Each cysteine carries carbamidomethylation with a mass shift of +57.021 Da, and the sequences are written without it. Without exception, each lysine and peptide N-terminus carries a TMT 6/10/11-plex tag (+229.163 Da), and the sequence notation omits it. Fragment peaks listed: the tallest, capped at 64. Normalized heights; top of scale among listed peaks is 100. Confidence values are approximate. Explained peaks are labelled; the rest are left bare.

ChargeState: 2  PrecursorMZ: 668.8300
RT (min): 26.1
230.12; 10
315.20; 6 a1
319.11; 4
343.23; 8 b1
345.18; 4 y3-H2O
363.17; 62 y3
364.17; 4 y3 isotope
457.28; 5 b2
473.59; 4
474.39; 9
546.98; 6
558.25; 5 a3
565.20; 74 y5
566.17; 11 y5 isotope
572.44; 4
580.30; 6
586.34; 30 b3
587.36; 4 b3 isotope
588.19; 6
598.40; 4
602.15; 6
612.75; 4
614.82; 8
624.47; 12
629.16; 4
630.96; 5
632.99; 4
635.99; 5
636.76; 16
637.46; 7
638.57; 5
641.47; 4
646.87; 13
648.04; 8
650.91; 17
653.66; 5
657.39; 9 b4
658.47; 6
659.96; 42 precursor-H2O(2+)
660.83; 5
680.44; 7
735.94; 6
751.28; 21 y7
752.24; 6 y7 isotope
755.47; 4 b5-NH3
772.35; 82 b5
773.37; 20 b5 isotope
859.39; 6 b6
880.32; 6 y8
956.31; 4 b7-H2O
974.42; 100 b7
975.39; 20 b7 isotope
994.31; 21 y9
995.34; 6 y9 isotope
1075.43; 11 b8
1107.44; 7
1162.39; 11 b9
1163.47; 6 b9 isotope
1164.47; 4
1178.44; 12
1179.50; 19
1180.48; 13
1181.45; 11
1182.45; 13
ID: LNEAN[+0.9840]SDTSR
Match confidence: very strong, 99%
Modified residues: deamidation on N5
Elemental formula: C50[13C]4H90N15[15N]O23
Monoisotopic mass: 1335.6469 Da
Matched intensity: 68%
Bonds covered: 9 of 9
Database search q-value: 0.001
From protein: Ran-binding protein 3 (Ranbp3, Q9CT10)
Position in protein: 261-270
Organism: Mus musculus

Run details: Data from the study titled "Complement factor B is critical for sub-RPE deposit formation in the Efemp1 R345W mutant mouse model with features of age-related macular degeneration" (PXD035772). This sample is of Mus musculus origin. The protein sample was treated with trypsin for digestion. The measurements used Orbitrap Fusion Lumos as the mass spectrometer and CID for fragmentation. Expect fragment mass errors of up to 0.5 m/z.